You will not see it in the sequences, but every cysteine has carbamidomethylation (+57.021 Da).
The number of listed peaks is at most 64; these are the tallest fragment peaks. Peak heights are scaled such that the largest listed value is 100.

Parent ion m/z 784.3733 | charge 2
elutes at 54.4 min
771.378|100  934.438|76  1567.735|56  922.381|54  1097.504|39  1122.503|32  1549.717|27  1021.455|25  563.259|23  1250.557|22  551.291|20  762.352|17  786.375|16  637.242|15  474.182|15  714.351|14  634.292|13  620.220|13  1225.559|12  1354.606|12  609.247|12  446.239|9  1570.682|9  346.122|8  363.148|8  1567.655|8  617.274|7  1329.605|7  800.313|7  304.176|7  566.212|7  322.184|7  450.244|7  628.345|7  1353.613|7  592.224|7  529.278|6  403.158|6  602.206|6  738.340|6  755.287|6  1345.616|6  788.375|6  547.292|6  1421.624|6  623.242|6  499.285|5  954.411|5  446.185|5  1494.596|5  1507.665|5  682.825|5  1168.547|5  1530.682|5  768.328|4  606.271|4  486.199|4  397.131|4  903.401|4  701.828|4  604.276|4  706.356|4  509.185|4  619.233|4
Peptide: FGLQTVCQAGMEAR - 99%
Modified residues: only the fixed ones | Formula: C65H106N20O21S2 | Explained intensity: 43% | Bond coverage: 7 of 13 | Protein match: KRR1 small subunit processome component homolog (LOC115180036, A0A674EEK5) | Neutral mass: 1566.732 Da | Order not fixed by the main ion series: F1-L3, G10-R14
Peak assignments:
771.378|100[n/a]  934.438|76[b8+]  1567.735|56[parent+]  922.381|54[y8+]  1097.504|39[n/a]  1122.503|32[y10+]  1549.717|27[n/a]  1021.455|25[y9+]  563.259|23[y5+]  1250.557|22[y11+]  551.291|20[n/a]  762.352|17[y7+]  786.375|16[n/a]  637.242|15[n/a]  474.182|15[n/a]  714.351|14[n/a]  634.292|13[y6+]  620.220|13[n/a]  1225.559|12[n/a]  1354.606|12[n/a]  609.247|12[n/a]  446.239|9[b4+]  1570.682|9[n/a]  346.122|8[n/a]  363.148|8[n/a]  1567.655|8[n/a]  617.274|7[y6-NH3+]  1329.605|7[n/a]  800.313|7[n/a]  304.176|7[n/a]  566.212|7[n/a]  322.184|7[n/a]  450.244|7[n/a]  628.345|7[b6-H2O+]  1353.613|7[n/a]  592.224|7[n/a]  529.278|6[b5-H2O+]  403.158|6[n/a]  602.206|6[n/a]  738.340|6[n/a]  755.287|6[n/a]  1345.616|6[y12-H2O+]  788.375|6[b7-H2O+]  547.292|6[b5+]  1421.624|6[n/a]  623.242|6[n/a]  499.285|5[n/a]  954.411|5[n/a]  446.185|5[n/a]  1494.596|5[n/a]  1507.665|5[n/a]  682.825|5[n/a]  1168.547|5[n/a]  1530.682|5[n/a]  768.328|4[n/a]  606.271|4[n/a]  486.199|4[n/a]  397.131|4[n/a]  903.401|4[n/a]  701.828|4[y13-H2O++]  604.276|4[n/a]  706.356|4[n/a]  509.185|4[n/a]  619.233|4[n/a]

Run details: The study characterises the proteome of rainbow trout coelomic fluid and looks for proteins that explain why salmonid eggs stay viable after ovulation. Coelomic fluid from three salmonid species was compared with ovarian fluid from non-salmonid fishes. Rainbow trout coelomic fluid was also fractionated by gel filtration and anion exchange, and the fractions that preserved egg viability were analysed. Cleavage enzyme: trypsin. Instrument of acquisition: timsTOF Pro.